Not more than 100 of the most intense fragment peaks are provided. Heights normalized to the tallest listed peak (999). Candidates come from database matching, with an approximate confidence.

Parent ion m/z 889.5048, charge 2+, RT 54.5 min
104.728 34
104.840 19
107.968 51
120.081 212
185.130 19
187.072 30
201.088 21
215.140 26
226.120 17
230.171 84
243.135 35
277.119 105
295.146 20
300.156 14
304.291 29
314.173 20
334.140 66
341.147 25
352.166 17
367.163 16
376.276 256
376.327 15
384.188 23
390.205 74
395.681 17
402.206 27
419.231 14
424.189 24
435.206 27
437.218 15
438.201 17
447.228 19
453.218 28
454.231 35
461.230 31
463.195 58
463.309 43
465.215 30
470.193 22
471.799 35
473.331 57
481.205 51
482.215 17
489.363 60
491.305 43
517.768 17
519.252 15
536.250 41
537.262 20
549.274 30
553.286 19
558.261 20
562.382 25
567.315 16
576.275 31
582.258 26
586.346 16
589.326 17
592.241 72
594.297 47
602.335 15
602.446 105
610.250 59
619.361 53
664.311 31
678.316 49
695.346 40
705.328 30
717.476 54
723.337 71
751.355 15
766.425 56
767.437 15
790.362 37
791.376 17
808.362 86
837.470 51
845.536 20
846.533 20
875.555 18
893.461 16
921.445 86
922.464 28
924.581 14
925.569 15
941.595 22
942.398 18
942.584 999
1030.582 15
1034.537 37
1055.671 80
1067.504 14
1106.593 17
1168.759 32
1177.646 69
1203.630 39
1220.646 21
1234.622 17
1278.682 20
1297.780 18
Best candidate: EGFFELIPQDLIK[TMT6plex] (confident, 99%)
Modified residues: a TMT 6/10/11-plex tag on K13 | Formula: C82[13C]4H133N16[15N]O23 | Calculated monoisotopic mass: 1776.9865 Da | Measured neutral mass: 1776.995 Da
What each peak is: 942.584 y6; 376.276 y1; 120.081 imm(F); 277.119 int(FE); 602.446 y3; 230.171 intact tag; 1055.671 y7; 390.205 int(FEL); 592.241 b5-H2O; 723.337 b6; 334.140 b3; 489.363 y2; 610.250 b5; 463.195 b4-H2O; 717.476 y4; 481.205 b4; 695.346 a6; 471.799 y6++; 243.135 int(EL); 454.231 int(IPQD); 1168.759 y8; 705.328 b6-H2O; 187.072 b2; 453.218 a4; 215.140 int(EL-CO); 582.258 a5; 341.147 int(PQD); 424.189 int(FFE); 846.533 y5 M+1; 845.536 y5; 295.146 int(FF); 1297.780 y9; 352.166 int(GFF); 226.120 int(PQ); 567.315 int(PQDLI); 925.569 y6-NH3; 924.581 y6-H2O

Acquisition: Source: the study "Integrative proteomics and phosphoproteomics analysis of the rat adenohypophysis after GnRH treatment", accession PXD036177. Species: Rattus norvegicus. The sample: material: adenohypophysis; multiplexed conditions: negative control and GnRH (gonadorelin) treated. Digestion: trypsin. Fragmentation was carried out by HCD, with Q Exactive HF as the instrument.